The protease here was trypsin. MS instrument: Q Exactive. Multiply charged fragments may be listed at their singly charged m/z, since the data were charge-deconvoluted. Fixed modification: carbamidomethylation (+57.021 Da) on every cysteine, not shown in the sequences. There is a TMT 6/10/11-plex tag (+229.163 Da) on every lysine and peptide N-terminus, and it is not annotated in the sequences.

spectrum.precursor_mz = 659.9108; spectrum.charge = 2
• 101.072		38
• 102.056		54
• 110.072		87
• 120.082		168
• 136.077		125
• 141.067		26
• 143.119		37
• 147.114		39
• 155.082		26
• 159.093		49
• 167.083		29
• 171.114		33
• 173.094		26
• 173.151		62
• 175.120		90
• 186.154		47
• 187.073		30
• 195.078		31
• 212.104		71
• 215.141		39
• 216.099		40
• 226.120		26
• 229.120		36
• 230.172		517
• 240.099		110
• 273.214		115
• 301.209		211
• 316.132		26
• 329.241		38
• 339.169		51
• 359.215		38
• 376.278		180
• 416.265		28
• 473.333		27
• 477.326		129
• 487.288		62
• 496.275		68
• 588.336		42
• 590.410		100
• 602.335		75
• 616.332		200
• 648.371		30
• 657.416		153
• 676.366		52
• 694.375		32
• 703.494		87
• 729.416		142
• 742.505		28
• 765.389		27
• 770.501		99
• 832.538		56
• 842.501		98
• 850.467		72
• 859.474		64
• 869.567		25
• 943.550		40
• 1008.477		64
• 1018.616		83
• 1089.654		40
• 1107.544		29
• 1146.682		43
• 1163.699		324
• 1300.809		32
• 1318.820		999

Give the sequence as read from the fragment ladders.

In neutral form, the 2+ precursor at m/z 659.9108 has a mass of 1317.807 Da.

y series, read from the C-terminus, beginning at water plus a proton (19.018):
y1 376.278: +357.260 = K(+229.16)
y2 477.326: +101.048 = T
y3 590.410: +113.084 = L/I
y4 703.494: +113.084 = L/I
y5 832.538: +129.044 = E
y6 1018.616: +186.078 = W
From the last y ion to the whole peptide (MH+): 300.20 = A with the terminal +229.16

b-ion series, N-terminus onward, starting at 1.007 (a proton):
b1 301.209: +300.202 = A with the terminal +229.16
b2 487.288: +186.079 = W
b3 616.332: +129.044 = E
b4 729.416: +113.084 = L/I
b5 842.501: +113.085 = L/I
b6 943.550: +101.049 = T
The last b ion falls 357.25 short of MH+ minus water, which corresponds to K(+229.16)

Spectrum assigned to AWELLTK (calc. 1317.806 Da). These steps cannot tell L from I.

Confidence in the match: confident, 99%
Ions assigned: imm E = 102.06 | imm W = 159.09 | tag ion = 230.17 | a1 = 273.21 | b1 = 301.21 | y1 = 376.28 | y2 = 477.33 | b2 = 487.29 | a3 = 588.34 | y3 = 590.41 | b3 = 616.33 | y4 = 703.49 | b4 = 729.42 | y5 = 832.54 | b5 = 842.50 | b6 = 943.55 | y6 = 1018.62 | prec = 1318.82